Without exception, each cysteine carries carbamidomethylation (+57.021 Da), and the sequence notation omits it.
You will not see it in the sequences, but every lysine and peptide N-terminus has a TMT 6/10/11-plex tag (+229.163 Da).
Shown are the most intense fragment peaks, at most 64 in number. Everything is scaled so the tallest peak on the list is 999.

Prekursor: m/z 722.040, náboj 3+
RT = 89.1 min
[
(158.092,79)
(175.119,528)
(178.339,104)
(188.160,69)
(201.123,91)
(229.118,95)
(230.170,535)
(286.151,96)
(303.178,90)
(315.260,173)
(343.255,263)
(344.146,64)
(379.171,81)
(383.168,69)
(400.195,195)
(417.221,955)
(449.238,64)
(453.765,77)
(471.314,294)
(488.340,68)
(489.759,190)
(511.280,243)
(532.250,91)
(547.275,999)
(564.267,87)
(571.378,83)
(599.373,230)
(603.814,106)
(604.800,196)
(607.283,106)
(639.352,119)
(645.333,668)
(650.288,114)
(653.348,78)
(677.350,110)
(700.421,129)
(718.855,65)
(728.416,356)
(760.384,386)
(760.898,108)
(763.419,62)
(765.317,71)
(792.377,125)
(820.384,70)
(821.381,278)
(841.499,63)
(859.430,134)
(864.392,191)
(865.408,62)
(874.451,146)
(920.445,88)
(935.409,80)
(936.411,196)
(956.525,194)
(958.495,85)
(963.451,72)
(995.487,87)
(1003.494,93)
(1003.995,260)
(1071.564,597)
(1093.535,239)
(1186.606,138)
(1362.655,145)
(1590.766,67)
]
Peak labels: none made
Suggested sequence: none found

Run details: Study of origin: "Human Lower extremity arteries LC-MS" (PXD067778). Species sampled: Homo sapiens. The enzyme used for digestion was trypsin. Setup: TripleTOF 5600, HCD.